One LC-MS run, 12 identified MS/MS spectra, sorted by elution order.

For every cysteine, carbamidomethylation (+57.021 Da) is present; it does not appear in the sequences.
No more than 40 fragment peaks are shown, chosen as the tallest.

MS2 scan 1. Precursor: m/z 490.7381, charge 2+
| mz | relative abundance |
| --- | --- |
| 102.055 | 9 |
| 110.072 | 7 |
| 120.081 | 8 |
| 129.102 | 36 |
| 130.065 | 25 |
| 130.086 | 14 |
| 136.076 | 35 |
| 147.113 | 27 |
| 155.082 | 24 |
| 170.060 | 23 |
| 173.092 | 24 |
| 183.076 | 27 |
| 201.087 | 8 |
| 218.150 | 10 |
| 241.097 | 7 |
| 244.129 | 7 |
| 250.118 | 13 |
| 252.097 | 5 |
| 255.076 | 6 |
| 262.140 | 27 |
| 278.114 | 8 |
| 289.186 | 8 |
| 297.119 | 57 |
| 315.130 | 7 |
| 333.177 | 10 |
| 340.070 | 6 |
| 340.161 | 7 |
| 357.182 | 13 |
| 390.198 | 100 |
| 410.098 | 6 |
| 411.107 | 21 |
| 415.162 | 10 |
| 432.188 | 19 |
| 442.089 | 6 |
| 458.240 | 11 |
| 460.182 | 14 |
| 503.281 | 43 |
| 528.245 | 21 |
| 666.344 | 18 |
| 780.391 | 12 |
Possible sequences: {"EANYIGADK": "confident, 99%"}
Formula: C42H65N11O16
Assigned peaks: a1 = 102.055, y1-H2O = 129.102, y1-NH3 = 130.086, Imm-Y = 136.076, y1 = 147.113, a2 = 173.092, b2-H2O = 183.076, b2 = 201.087, y2-H2O = 244.129, int NY-CO = 250.118, y2 = 262.140, int NY = 278.114, b3-H2O = 297.119, b3 = 315.130, y3 = 333.177, y4 = 390.198, b4-H2O = 460.182, y5 = 503.281, y6 = 666.344, y7 = 780.391

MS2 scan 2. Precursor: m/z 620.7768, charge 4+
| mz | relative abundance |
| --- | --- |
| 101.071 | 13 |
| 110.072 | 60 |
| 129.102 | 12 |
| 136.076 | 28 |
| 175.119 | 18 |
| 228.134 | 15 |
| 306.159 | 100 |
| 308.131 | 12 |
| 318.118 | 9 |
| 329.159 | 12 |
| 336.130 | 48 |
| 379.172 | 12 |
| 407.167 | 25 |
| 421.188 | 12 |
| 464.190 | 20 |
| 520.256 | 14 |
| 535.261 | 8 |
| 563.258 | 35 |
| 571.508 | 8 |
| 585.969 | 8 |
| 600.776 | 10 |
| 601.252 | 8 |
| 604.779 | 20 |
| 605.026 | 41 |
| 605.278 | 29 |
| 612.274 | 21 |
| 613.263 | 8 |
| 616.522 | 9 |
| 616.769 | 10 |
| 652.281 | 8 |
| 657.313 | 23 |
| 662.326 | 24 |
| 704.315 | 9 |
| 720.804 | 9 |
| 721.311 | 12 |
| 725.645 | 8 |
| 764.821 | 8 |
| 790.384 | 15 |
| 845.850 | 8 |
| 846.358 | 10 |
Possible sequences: {"[Gln->pyro-Glu]-QSHAGVVQYSHNQM[Oxidation]QEHVDMR": "confident, 99%"}
Formula: C102H154N34O35S2
Assigned peaks: Imm-Q = 101.071, Imm-H = 110.072, Imm-Y = 136.076, y1 = 175.119, int VQ = 228.134, y2 = 306.159, a3 = 308.131, b3-H2O = 318.118, y5²⁺ = 329.159, b3 = 336.130, a4 = 379.172, b4 = 407.167, y3 = 421.188, b5 = 464.190, y4 = 520.256, a6 = 535.261, b6 = 563.258, precursor-CH4SO⁴⁺ = 604.779, precursor-CH4SO⁴⁺ isotope = 605.026, precursor-CH4SO⁴⁺ 2nd isotope = 605.278, precursor-NH3⁴⁺ = 616.522, precursor-NH3⁴⁺ isotope = 616.769, y10²⁺ = 652.281, y5 = 657.313, b7 = 662.326, y11²⁺ = 720.804, y11²⁺ isotope = 721.311, b19³⁺ = 725.645, b8 = 790.384, y13²⁺ = 845.850, y13²⁺ isotope = 846.358

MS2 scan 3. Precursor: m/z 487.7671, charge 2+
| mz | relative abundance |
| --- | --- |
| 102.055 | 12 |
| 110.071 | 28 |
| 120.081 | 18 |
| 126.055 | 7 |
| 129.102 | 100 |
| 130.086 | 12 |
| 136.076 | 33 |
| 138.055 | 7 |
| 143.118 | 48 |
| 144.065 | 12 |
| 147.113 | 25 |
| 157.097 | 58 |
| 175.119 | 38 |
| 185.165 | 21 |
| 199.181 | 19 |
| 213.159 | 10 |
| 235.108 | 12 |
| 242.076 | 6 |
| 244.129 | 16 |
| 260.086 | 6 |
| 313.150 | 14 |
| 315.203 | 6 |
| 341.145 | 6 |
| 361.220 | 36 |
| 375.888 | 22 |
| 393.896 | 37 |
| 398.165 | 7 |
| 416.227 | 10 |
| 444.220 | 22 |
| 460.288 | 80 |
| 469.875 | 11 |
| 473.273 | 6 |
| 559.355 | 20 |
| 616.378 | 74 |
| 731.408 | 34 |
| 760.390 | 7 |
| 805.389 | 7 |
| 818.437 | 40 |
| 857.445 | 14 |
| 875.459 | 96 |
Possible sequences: {"VGSDGVVSVR": "confident, 99%"}
Formula: C40H71N13O15
Assigned peaks: a2 = 129.102, b2 = 157.097, y1 = 175.119, int GSD-H2O = 242.076, b3 = 244.129, int GSD = 260.086, b4-H2O = 341.145, y3 = 361.220, b5-H2O = 398.165, y4 = 460.288, y5 = 559.355, y6 = 616.378, y7 = 731.408, y8 = 818.437, y9-H2O = 857.445, y9 = 875.459

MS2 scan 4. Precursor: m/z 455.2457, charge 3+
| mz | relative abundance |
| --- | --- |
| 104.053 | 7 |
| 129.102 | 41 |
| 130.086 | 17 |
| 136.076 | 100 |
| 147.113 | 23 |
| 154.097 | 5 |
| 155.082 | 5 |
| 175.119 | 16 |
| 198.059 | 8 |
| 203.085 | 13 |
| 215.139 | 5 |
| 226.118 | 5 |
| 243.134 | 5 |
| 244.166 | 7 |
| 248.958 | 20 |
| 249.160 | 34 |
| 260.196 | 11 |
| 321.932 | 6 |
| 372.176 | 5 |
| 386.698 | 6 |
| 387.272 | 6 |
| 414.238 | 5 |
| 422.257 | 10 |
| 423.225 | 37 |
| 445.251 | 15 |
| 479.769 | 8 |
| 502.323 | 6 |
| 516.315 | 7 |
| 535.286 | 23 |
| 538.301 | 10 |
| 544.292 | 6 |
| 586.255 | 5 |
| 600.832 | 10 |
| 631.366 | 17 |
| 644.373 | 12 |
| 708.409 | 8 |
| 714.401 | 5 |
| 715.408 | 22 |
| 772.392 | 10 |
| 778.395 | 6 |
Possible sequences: {"YLEDKAQELVR": "confident, 99%"}
Formula: C60H98N16O20
Assigned peaks: Imm-Y = 136.076, y1 = 175.119, int LE-CO = 215.139, int LE = 243.134, a2 = 249.160, y3 = 387.272, y7²⁺ = 422.257, y8²⁺ = 479.769, y4 = 516.315, y9-H2O²⁺ = 535.286, y9²⁺ = 544.292, y10²⁺ = 600.832, y5 = 644.373, y6 = 715.408

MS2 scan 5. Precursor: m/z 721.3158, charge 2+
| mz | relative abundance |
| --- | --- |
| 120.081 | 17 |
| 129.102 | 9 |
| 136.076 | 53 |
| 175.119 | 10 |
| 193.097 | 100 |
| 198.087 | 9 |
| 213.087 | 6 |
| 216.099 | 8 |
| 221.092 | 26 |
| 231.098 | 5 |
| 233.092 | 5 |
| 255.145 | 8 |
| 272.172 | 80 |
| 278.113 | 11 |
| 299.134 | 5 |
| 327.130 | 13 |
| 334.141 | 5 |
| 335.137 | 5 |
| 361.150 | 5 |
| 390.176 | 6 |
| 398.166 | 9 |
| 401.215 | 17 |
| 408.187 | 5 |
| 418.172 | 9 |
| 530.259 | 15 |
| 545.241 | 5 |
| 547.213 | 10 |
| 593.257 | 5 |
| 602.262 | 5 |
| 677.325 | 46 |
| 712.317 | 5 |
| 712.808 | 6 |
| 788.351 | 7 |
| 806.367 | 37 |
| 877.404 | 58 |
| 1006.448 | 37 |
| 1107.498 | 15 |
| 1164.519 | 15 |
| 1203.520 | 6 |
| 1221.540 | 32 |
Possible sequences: {"GYGGTEAEFEEPR": "confident, 99%"}
Formula: C62H88N16O24
Assigned peaks: Imm-F = 120.081, Imm-Y = 136.076, y1 = 175.119, a2 = 193.097, int GGT-H2O = 198.087, int TE-H2O = 213.087, int GGT = 216.099, b2 = 221.092, int TE = 231.098, y2-NH3 = 255.145, y2 = 272.172, b3 = 278.113, b4 = 335.137, y3 = 401.215, b5-H2O = 418.172, y4 = 530.259, y9-H2O²⁺ = 545.241, b6-H2O = 547.213, y11-H2O²⁺ = 602.262, y5 = 677.325, precursor-H2O²⁺ = 712.317, precursor-NH3²⁺ = 712.808, y6-H2O = 788.351, y6 = 806.367, y7 = 877.404, y8 = 1006.448, y9 = 1107.498, y10 = 1164.519, y11-H2O = 1203.520, y11 = 1221.540

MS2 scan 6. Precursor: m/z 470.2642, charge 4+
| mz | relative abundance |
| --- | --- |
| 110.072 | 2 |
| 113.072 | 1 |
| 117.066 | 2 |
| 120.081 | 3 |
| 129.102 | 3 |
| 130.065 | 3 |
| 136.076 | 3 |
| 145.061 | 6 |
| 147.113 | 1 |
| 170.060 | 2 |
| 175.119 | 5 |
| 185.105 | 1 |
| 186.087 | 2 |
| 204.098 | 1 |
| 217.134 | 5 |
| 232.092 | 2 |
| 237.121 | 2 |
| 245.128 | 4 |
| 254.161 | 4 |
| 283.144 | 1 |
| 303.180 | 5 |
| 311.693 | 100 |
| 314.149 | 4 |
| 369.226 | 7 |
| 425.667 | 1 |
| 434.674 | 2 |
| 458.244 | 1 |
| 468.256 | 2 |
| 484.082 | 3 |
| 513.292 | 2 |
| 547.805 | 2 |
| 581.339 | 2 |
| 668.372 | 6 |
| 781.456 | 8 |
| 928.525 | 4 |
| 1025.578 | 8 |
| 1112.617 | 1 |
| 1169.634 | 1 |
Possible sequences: {"SGSPFLSIVRPDPRPPR": "probable, 90%"}
Formula: C84H136N26O23
Assigned peaks: a2 = 117.066, Imm-F = 120.081, b2 = 145.061, y1 = 175.119, a3 = 204.098, int PF-CO = 217.134, b3 = 232.092, int PF = 245.128, y2-H2O = 254.161, y5-NH3²⁺ = 303.180, y5²⁺ = 311.693, y3 = 369.226, int VRPD = 468.256

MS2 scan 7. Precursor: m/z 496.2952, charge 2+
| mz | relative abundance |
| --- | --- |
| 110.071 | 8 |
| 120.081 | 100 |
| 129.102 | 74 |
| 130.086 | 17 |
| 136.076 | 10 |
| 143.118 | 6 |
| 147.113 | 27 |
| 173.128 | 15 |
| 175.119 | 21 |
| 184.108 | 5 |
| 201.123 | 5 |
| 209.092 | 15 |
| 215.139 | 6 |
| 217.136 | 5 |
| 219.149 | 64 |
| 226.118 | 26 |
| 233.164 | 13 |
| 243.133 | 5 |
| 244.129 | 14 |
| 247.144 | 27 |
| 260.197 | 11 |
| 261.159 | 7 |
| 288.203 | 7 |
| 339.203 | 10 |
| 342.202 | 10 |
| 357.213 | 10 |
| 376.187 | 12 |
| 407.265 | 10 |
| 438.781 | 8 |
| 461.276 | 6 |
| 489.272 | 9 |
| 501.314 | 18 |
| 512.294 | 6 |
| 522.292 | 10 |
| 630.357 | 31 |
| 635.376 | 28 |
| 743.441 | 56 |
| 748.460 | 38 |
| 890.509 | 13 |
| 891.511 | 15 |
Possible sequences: {"DKLLDFIK": "confident, 99%"}
Formula: C47H78N10O13
Assigned peaks: Imm-F = 120.081, y1-H2O = 129.102, y1-NH3 = 130.086, y1 = 147.113, b2-H2O = 226.118, b2 = 244.129, y2 = 260.197, b3-H2O = 339.203, int LLD = 342.202, b3 = 357.213, int LDF = 376.187, y3 = 407.265, y7²⁺ = 438.781, int LLDF = 489.272, y4 = 522.292, y5 = 635.376, y6 = 748.460

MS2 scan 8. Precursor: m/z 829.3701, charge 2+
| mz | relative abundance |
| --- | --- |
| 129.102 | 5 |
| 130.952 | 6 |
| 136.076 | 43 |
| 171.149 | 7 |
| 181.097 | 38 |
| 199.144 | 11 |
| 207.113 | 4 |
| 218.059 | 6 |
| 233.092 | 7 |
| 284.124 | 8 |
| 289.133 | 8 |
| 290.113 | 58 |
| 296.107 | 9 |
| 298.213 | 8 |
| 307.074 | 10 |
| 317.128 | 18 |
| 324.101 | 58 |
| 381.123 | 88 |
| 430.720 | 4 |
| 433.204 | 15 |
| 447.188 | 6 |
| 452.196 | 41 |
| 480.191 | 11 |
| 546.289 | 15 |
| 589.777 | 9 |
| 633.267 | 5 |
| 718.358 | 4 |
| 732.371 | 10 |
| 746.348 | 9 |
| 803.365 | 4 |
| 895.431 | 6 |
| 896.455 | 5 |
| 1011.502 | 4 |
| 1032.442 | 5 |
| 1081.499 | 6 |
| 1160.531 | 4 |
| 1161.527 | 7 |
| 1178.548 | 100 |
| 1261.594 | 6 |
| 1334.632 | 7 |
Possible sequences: {"YCGVPGEYWLGNDK": "confident, 99%"}
Formula: C75H104N18O23S
Assigned peaks: y1-H2O = 129.102, Imm-Y = 136.076, int CG = 218.059, int PGE = 284.124, a2 = 296.107, int CGV = 317.128, b2 = 324.101, b3 = 381.123, y4 = 433.204, int PGEY = 447.188, a4 = 452.196, b4 = 480.191, y5 = 546.289, y10²⁺ = 589.777, int PGEYW = 633.267, y6 = 732.371, int PGEYWL = 746.348, y7 = 895.431, y9 = 1081.499, y10-H2O = 1160.531, y10-NH3 = 1161.527, y10 = 1178.548, y12 = 1334.632

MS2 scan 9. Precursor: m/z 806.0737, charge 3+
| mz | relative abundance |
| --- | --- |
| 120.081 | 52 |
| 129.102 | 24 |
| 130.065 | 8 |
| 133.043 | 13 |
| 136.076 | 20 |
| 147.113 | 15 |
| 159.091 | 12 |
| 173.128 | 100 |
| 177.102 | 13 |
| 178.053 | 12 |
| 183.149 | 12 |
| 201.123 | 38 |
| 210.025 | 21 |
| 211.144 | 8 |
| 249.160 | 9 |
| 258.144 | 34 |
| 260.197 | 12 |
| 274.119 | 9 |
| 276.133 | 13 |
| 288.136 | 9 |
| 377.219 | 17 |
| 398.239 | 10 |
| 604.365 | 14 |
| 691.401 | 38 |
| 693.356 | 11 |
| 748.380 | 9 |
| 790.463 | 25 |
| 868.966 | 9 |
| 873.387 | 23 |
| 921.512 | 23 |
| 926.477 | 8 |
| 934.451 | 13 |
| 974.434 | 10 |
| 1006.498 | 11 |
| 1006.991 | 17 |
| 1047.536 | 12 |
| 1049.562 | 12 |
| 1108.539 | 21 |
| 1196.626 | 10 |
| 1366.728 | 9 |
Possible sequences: {"SLGFCDANGKGIFQMVSGSTVLK": "confident, 99%"}
Formula: C105H170N28O33S2
Assigned peaks: Imm-F = 120.081, y1-H2O = 129.102, Imm-C(cam) = 133.043, y1 = 147.113, a2 = 173.128, b2 = 201.123, b3 = 258.144, y2 = 260.197, int FQ = 276.133, y6 = 604.365, y7 = 691.401, y8 = 790.463, y17²⁺ = 868.966, y9 = 921.512, y18²⁺ = 926.477, y19²⁺ = 1006.498, y19²⁺ isotope = 1006.991, y10 = 1049.562, y21²⁺ = 1108.539, y11 = 1196.626, y13 = 1366.728

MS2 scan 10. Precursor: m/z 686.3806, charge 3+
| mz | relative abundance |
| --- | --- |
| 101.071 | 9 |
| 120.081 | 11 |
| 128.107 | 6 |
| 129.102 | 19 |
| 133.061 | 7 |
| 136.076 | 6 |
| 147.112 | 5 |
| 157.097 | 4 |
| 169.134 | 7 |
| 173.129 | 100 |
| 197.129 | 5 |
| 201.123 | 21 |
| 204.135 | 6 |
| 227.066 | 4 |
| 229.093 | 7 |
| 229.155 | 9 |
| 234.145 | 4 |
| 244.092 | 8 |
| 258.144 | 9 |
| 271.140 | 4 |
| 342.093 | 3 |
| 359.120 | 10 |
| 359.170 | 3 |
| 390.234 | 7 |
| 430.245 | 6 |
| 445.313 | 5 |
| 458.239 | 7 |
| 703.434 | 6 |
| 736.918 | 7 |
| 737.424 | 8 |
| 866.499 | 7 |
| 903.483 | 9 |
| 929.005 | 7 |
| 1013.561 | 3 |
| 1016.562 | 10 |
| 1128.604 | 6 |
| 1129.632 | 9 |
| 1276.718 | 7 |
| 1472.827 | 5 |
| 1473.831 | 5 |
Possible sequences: {"TVGVNNPVFLLDEVDKLGK": "confident, 99%"}
Formula: C93H153N23O29
Assigned peaks: Imm-F = 120.081, y1-H2O = 129.102, y1 = 147.112, int VG = 157.097, int PV-CO = 169.134, a2 = 173.129, int PV = 197.129, b2 = 201.123, y2 = 204.135, int NN = 229.093, b3 = 258.144, int GVN = 271.140, y4 = 445.313, int NPVF = 458.239, y13²⁺ = 736.918, y13²⁺ isotope = 737.424, y8 = 903.483, y17²⁺ = 929.005, y9 = 1016.562, y10 = 1129.632, y11 = 1276.718, y13 = 1472.827, y13 isotope = 1473.831

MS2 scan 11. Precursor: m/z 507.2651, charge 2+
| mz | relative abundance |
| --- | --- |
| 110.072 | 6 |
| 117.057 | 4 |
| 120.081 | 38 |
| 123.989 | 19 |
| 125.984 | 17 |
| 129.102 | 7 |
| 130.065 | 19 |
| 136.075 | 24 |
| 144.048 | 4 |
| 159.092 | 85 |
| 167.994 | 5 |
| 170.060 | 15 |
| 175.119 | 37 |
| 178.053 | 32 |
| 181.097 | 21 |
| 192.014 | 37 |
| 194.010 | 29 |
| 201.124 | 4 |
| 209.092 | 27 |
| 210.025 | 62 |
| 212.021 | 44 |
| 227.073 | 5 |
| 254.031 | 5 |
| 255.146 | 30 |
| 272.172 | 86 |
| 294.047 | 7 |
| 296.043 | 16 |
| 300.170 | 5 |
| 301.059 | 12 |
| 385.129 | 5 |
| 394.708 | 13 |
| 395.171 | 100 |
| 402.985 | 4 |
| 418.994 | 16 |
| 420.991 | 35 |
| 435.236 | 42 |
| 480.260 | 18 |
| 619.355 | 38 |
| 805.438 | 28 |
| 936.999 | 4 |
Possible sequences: {"[Gln->pyro-Glu]-QPWLAYPR": "confident, 99%"}
Formula: C50H68N12O11
Assigned peaks: Imm-Y = 136.075, Imm-W = 159.092, y1 = 175.119, a2 = 181.097, b2 = 209.092, y2-NH3 = 255.146, y2 = 272.172, int WL = 300.170, y6-NH3²⁺ = 394.708, b3 = 395.171, y3 = 435.236, y5 = 619.355, y6 = 805.438

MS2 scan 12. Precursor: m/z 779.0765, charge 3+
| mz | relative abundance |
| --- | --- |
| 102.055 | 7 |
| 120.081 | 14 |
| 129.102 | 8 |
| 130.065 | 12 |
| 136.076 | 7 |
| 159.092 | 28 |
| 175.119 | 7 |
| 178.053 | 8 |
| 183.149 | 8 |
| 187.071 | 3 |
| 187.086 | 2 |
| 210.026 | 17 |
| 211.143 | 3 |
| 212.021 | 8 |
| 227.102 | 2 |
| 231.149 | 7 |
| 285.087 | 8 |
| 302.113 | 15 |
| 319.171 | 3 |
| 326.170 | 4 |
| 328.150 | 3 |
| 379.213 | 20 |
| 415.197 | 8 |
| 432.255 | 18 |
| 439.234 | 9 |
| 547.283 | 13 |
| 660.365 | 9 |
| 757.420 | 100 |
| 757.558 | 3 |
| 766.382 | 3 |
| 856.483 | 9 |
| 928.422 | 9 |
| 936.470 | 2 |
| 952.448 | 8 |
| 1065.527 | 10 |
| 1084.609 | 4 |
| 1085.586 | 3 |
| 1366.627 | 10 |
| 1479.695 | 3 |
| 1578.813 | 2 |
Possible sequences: {"KYFPETWIWDLVPLDLSGR": "confident, 99%"}
Formula: C113H163N25O29
Assigned peaks: Imm-E = 102.055, Imm-F = 120.081, Imm-Y = 136.076, Imm-W = 159.092, y1 = 175.119, int PL-CO = 183.149, int PL = 211.143, int PE = 227.102, int WD = 302.113, y3 = 319.171, int PLD = 326.170, int PET = 328.150, y7²⁺ = 379.213, int IWD = 415.197, y4 = 432.255, b3 = 439.234, y5 = 547.283, y6 = 660.365, y7 = 757.420, b6 = 766.382, y8 = 856.483, b7 = 952.448, b8 = 1065.527, y10 = 1084.609, b10 = 1366.627, b12 = 1578.813

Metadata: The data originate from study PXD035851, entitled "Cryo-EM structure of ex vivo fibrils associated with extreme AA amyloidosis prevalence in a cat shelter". The analysed material came from Felis catus. Sample details: strain: domestic short hair; material: kidney; health: AA amyloidosis with renal failure; setting: animal shelter. enzyme=trypsin. Acquisition details: instrument Q Exactive, fragmentation HCD.